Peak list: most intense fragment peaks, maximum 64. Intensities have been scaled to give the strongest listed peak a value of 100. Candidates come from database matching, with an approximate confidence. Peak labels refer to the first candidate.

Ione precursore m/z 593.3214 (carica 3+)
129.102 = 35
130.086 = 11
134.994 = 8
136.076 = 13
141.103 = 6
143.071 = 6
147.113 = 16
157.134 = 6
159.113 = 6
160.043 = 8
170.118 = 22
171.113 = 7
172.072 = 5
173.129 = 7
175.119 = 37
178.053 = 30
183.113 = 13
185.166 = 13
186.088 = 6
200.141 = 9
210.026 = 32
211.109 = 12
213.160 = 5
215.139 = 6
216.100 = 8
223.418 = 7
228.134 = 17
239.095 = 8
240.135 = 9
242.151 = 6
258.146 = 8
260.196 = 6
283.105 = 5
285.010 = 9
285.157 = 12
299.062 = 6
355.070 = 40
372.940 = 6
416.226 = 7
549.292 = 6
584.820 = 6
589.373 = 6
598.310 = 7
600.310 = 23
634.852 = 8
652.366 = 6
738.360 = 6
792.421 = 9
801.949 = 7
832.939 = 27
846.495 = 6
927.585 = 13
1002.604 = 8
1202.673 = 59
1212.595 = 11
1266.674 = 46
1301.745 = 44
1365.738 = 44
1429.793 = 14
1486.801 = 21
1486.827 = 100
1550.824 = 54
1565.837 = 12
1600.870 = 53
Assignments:
  175.119 y1
  1266.674 y10
  1365.738 y11
  1550.824 y13
  832.939 y14^2
  228.134 b2
  285.157 b3
  846.495 y7-64
  1202.673 y10-64
  1301.745 y11-64
  1486.827 y13-64
  1600.870 y14-64
  211.109 b2-17
  200.141 a2
Rank 1: INGQVAERPQHLIM(ox)R (prob. 98%)
PTMs: oxidation on M14
Formula: C75H128N26O22S
Theoretical neutral mass: 1776.9417 Da
Precursor error: +0.4 ppm
Share of listed intensity explained: 49%
Backbone bonds with an ion: 6 of 14
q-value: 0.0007
Source protein: Ribonucleoside-diphosphate reductase large chain 1 (RNR1, P21524)
Location: 159-173
Organism: Saccharomyces cerevisiae

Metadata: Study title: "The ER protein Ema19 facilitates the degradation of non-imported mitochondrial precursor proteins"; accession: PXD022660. The study covers Chlamydomonas reinhardtii and Saccharomyces cerevisiae. Recorded for this sample: material: cell lysate; medium: full medium with 2% glucose; extract: GFP-Trap co-immunoprecipitation, on-bead tryptic digest. The proteins were cleaved with trypsin. The mass spectrometer used for acquisition was Q Exactive HF. Peaks come from MaxQuant's processed lists, in which most multiply charged fragments are given as 1+.